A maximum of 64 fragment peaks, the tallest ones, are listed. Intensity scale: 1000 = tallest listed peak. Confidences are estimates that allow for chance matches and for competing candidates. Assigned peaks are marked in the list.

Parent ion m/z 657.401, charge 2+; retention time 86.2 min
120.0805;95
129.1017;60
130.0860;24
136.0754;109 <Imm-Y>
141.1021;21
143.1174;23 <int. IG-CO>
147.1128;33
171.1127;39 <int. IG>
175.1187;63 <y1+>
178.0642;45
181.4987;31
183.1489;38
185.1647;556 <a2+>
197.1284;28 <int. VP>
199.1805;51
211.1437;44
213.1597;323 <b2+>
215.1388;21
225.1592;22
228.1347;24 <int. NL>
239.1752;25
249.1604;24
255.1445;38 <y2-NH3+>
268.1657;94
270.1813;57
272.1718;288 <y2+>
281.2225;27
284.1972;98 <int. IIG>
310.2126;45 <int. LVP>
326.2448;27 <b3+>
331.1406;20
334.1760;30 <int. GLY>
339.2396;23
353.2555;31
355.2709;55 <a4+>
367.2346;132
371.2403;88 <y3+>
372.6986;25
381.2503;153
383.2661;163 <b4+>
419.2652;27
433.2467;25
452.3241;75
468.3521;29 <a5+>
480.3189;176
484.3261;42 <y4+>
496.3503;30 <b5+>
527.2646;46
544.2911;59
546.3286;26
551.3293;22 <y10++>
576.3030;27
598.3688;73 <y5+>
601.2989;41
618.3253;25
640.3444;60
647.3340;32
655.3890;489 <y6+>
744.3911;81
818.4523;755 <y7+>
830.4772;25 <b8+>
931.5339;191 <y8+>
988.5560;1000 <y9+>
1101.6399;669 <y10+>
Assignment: VIIGLYGNLVPR (prob. 0.99)
Calculated mass: 1312.7867 Da | Matched intensity: 75% | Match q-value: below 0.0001 | Observed mass: 1312.787 Da

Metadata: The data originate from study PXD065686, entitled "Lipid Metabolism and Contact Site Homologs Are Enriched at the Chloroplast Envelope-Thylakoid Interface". This sample is of Lathyrus oleraceus origin. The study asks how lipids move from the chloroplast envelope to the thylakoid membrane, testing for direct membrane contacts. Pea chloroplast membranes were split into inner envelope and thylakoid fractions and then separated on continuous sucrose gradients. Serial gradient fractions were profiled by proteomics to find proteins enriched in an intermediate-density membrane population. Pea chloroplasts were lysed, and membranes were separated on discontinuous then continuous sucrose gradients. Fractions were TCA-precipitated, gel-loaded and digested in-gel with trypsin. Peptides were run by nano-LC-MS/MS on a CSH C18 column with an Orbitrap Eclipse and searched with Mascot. Experimental condition: material: chloroplast membrane fraction; extract: sucrose gradient membrane fraction, in-gel tryptic digest. Enzyme used for proteolysis: trypsin. MS used: Orbitrap Eclipse.